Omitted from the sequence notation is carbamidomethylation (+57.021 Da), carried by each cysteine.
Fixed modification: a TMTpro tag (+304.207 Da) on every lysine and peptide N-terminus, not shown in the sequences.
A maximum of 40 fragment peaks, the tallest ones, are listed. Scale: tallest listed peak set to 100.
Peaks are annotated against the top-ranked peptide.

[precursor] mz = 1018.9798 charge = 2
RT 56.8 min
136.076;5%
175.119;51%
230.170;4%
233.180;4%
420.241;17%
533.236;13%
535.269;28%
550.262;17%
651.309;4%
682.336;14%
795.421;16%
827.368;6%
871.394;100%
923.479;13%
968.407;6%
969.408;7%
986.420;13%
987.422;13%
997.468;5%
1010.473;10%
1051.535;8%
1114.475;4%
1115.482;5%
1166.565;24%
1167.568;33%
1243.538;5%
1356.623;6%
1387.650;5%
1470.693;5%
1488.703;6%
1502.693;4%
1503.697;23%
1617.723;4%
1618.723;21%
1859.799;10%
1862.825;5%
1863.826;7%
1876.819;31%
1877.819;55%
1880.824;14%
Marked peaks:
871.394 y7
175.119 y1
1167.568 b7 isotope
535.269 b2
1166.565 b7
550.262 y4
420.241 b1
795.421 b4
682.336 b3
923.479 b5
987.422 y8 isotope
533.236 y4-NH3
986.420 y8
1010.473 parent-NH3++
1051.535 b6
1863.826 b13 isotope
969.408 y8-H2O isotope
968.407 y8-H2O
1862.825 b13
1115.482 y9 isotope
136.076 immonium Y
1502.693 y12
1617.723 y13
651.309 y5
1114.475 y9
Candidates:
  DDFLQQN[Deamidated]GYTPYDR (0.99)
Elemental formula: C84[13C]7H130N20[15N]2O31
Error: +0.1 ppm
Share of listed intensity explained: 68%
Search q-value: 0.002
From protein: V-type proton ATPase catalytic subunit A (Atp6v1a, P50516)
Residues: 517-530
Precursor neutral mass: 2035.945 Da
Order taken from the database: G8-Y9, P11-D13

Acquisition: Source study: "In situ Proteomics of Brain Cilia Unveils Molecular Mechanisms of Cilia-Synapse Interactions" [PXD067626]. Sample source (organism): Mus musculus. Experimental condition: extract: streptavidin-enriched biotinylated proteins; fraction: fraction 4. The peptides result from digestion with trypsin. For these spectra the fragmentation method was HCD.